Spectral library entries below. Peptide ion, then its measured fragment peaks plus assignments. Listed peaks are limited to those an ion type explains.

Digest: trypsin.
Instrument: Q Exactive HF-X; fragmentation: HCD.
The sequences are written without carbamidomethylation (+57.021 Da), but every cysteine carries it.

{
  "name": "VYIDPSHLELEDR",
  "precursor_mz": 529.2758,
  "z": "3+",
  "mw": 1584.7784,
  "peak_list": [[110.073, 0.104, "imm. H"], [136.078, 0.936, "imm. Y"], [175.121, 0.145, "y1"], [185.094, 0.047, "internal PS"], [201.127, 0.068, "internal ID-CO"], [229.120, 0.044, "internal ID"], [235.147, 0.786, "a2"], [263.142, 0.234, "b2"], [290.150, 0.131, "y2"], [392.185, 0.036, "internal YID"], [419.194, 0.040, "y3"], [456.238, 0.280, "y7²⁺"], [499.755, 0.126, "y8²⁺"], [532.277, 0.110, "y4"], [539.278, 0.092, "y9-H2O²⁺"], [548.282, 1.000, "y9²⁺"], [605.796, 0.342, "y10²⁺"], [661.324, 0.192, "y5"], [662.337, 0.249, "y11²⁺"], [743.871, 0.151, "y12²⁺"], [774.409, 0.252, "y6"], [911.467, 0.098, "y7"], [998.507, 0.081, "y8"], [1095.557, 0.138, "y9"], [1210.595, 0.044, "y10"]]
}
Confidence in the match: almost certain, 99%

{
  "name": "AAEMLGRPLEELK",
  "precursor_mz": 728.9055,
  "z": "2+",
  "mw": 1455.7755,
  "peak_list": [[102.057, 0.155, "imm. E"], [115.088, 0.212, "a2"], [129.104, 0.747, "y1-H2O"], [130.088, 0.394, "y1-NH3"], [143.084, 0.445, "b2"], [147.115, 1.000, "y1"], [260.200, 0.828, "y2"], [272.128, 0.675, "b3"], [403.170, 0.249, "b4"], [593.344, 0.237, "y10²⁺"], [657.868, 0.288, "y11²⁺"], [693.386, 0.168, "y12²⁺"], [941.554, 0.473, "y8"], [1054.640, 0.274, "y9"], [1068.565, 0.303, "b10"], [1169.618, 0.143, "a11"], [1185.685, 0.169, "y10"], [1197.608, 0.941, "b11"], [1310.695, 0.431, "b12"]]
}
Confidence in the match: almost certain, 99%